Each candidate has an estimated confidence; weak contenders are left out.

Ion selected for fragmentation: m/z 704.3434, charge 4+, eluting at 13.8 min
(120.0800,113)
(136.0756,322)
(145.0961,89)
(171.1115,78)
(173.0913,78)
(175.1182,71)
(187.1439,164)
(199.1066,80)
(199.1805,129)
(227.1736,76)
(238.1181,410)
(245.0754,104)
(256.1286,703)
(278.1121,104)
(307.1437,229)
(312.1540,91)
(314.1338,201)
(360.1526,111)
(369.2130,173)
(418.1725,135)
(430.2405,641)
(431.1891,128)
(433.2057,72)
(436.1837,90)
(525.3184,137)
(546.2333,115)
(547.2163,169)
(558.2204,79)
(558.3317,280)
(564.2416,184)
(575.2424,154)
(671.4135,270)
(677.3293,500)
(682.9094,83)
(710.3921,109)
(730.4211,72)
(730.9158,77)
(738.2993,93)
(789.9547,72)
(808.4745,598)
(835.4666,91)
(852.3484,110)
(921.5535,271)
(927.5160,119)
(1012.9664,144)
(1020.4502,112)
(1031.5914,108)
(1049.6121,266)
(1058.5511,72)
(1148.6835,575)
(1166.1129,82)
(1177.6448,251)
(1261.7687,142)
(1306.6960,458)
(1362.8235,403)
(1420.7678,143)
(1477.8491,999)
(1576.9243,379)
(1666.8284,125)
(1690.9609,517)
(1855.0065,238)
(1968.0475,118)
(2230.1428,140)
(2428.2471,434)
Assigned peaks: y2 = 307.1437 | y3 = 436.1837 | y4 = 564.2416 | y5 = 677.3293 | y8 = 1020.4502 | b2 = 227.1736 | b7 = 835.4666 | b9 = 1049.6121 | b10 = 1177.6448 | b11 = 1306.6960 | b12++ = 710.3921 | b17++ = 1012.9664 | y3-H2O = 418.1725 | y4-H2O = 546.2333 | y4-NH3 = 547.2163 | b9-H2O = 1031.5914 | a2 = 199.1805
Sequence: LLDKEHVTLQELMDEDDILQEC(cam)K, 0.99
Calculated mass: 2813.3463 Da
Order not shown by the fragments: D3-V7, T8-L9, M13-E15, C22-K23

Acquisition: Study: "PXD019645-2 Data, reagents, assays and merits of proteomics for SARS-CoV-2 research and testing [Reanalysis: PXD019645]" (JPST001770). Proteins were subjected to digestion with trypsin. Mass spectrometer used: Orbitrap Fusion Lumos.